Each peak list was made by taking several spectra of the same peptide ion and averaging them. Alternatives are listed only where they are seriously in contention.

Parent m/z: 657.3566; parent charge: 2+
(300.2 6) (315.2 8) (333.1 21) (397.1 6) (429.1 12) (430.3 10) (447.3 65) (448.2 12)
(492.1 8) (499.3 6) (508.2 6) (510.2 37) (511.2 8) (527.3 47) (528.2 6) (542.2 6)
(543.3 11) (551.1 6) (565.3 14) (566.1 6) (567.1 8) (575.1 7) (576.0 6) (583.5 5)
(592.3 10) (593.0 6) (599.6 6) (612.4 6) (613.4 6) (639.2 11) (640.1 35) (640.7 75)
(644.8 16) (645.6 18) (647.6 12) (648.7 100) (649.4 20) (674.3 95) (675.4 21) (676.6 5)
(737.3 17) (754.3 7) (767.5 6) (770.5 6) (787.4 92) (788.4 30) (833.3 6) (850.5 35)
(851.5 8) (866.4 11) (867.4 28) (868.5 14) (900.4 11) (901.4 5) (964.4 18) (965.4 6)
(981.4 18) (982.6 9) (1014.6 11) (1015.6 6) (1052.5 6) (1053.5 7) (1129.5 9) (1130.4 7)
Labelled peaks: [(648.7, "parent-H2O^2+"), (674.3, "y6"), (787.4, "y7"), (447.3, "y4"), (527.3, "b5"), (510.2, "b5-NH3"), (850.5, "b8-NH3"), (788.4, "y7 isotope"), (867.4, "b8"), (675.4, "y6 isotope"), (333.1, "y3"), (981.4, "b9"), (964.4, "b9-NH3"), (737.3, "b7-NH3"), (565.3, "y10^2+"), (868.5, "b8 isotope"), (429.1, "y4-H2O"), (448.2, "y4 isotope"), (543.3, "y5-NH3"), (900.4, "y8"), (1014.6, "y9"), (1129.5, "y10"), (315.2, "y3-H2O"), (851.5, "b8-NH3 isotope"), (511.2, "b5-NH3 isotope"), (754.3, "b7"), (1130.4, "y10 isotope"), (965.4, "b9-NH3 isotope"), (612.4, "a6"), (542.2, "y5-H2O"), (499.3, "a5"), (300.2, "b3"), (770.5, "y7-NH3"), (397.1, "b4-NH3"), (1015.6, "y9 isotope"), (528.2, "b5 isotope"), (901.4, "y8 isotope")]
Putative peptide: ALDNLLNINEGK
Reliability: very strong, 99%
Molecular formula: C56H96N16O20
Share of listed intensity explained: 71%
Backbone bonds with an ion: 8 of 11
Order not fixed by the main ion series: A1-L2, E10-K12

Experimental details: Species of origin: Plasmodium falciparum. Ions fragmented via CID. MS2 resolution: low (0.5 m/z tolerance).